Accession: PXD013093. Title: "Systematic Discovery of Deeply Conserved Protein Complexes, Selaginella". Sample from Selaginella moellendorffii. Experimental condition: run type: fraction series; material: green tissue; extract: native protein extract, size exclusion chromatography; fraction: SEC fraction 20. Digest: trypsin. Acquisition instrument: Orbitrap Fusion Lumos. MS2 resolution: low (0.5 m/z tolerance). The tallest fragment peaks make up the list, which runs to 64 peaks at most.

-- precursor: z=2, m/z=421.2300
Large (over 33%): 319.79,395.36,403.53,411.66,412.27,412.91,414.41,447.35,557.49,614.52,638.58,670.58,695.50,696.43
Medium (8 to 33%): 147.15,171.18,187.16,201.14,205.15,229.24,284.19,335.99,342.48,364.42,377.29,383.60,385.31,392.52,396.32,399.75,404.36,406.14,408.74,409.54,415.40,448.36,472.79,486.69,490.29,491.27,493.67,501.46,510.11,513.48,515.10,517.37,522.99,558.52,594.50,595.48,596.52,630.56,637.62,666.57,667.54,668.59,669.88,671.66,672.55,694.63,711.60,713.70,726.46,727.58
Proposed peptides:
#1 IGLYM(ox)TK (70%)
#2 none of these (30%)
Precursor neutral mass: 840.445 Da
Fragment annotation:
- b4, 447.35
- b6, 695.50
- prec-18^2+, 412.27
- y3, 395.36
- b6 isotope, 696.43
- b5, 594.50
- b4 isotope, 448.36
- b2, 171.18
- y3 isotope, 396.32
- b3, 284.19
- y1, 147.15